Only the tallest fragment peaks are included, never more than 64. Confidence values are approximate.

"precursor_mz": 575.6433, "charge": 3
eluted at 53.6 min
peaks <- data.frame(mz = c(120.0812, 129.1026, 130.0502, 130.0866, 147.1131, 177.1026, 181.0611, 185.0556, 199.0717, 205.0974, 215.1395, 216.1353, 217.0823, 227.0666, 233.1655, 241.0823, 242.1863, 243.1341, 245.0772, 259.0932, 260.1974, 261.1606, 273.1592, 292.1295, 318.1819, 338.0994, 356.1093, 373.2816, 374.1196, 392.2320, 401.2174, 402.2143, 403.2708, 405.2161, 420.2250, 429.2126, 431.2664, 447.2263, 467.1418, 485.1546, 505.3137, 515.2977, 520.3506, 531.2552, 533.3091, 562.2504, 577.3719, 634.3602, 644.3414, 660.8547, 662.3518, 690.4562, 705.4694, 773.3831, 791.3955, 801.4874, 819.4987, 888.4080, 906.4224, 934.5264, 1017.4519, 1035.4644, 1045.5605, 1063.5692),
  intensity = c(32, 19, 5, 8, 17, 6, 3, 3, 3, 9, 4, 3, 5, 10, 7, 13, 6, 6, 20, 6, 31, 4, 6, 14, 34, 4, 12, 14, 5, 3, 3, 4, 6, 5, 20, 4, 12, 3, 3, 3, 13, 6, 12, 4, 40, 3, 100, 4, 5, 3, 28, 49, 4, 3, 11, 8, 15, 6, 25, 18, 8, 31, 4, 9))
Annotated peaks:
120.0812 immonium F
129.1026 y1-H2O
130.0866 y1-NH3
147.1131 y1
177.1026 internal GF-CO
205.0974 internal GF
215.1395 internal IE-CO
216.1353 b2
217.0823 internal ED-CO
227.0666 internal ED-H2O
233.1655 internal FI-CO
241.0823 internal EE-H2O
242.1863 y2-H2O
243.1341 internal IE
245.0772 internal ED
259.0932 internal EE
260.1974 y2
261.1606 internal FI
273.1592 b3
292.1295 internal SGF
318.1819 internal GFI
356.1093 internal EED-H2O
373.2816 y3
374.1196 internal EED
392.2320 a4
402.2143 b4-H2O
405.2161 internal SGFI
420.2250 b4
431.2664 internal LGFI
447.2263 internal GFIE
505.3137 a5
515.2977 b5-H2O
520.3506 y4
533.3091 b5
577.3719 y5
634.3602 a6
644.3414 b6-H2O
662.3518 b6
690.4562 y6
773.3831 b7-H2O
791.3955 b7
801.4874 y7-H2O
819.4987 y7
888.4080 b8-H2O
906.4224 b8
934.5264 y8
1017.4519 b9-H2O
1035.4644 b9
1045.5605 y9-H2O
1063.5692 y9
Match: KSGFIEEDELGFILK (very high, 99%)
Share of listed intensity explained: 93%; Organism: Homo sapiens; Order not fixed by the main ion series: K1-S2

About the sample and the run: Organism: Homo sapiens. Fragmentation method: HCD.